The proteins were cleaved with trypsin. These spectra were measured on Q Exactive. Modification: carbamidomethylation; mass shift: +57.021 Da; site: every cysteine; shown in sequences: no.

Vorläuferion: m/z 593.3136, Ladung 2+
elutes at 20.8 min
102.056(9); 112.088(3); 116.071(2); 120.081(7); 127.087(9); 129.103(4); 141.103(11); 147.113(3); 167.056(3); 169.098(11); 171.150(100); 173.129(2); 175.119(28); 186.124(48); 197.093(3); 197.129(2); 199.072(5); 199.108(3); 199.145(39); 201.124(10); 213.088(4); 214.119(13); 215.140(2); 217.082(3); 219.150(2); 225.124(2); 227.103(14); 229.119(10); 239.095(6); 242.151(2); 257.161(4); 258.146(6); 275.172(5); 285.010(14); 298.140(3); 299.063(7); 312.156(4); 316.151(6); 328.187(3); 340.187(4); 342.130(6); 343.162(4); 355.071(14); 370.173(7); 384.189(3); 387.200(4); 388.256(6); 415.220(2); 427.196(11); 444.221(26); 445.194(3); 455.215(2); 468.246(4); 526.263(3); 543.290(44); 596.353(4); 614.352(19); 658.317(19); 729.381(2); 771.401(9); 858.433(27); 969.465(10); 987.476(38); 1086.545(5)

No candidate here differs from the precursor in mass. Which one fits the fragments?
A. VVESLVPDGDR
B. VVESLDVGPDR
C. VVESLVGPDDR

B; VVESLDVGPDR. Matched b and y ions: 9 for A, 12 for B and 9 for C.

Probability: 99%
Identified fragments: Imm-E = 102.056, Imm-R-NH3 = 112.088, a2 = 171.150, int. SL-CO = 173.129, y1 = 175.119, int. ES-H2O = 199.072, b2 = 199.145, int. SL = 201.124, int. PD = 213.088, int. ES = 217.082, int. VE = 229.119, int. VES-H2O = 298.140, int. VES = 316.151, b3 = 328.187, y3-NH3 = 370.173, y3 = 387.200, b4 = 415.220, y4-NH3 = 427.196, y4 = 444.221, int. ESLD = 445.194, y5-NH3 = 526.263, y5 = 543.290, y6 = 658.317, y7 = 771.401, y8 = 858.433, y9-H2O = 969.465, y9 = 987.476, y10 = 1086.545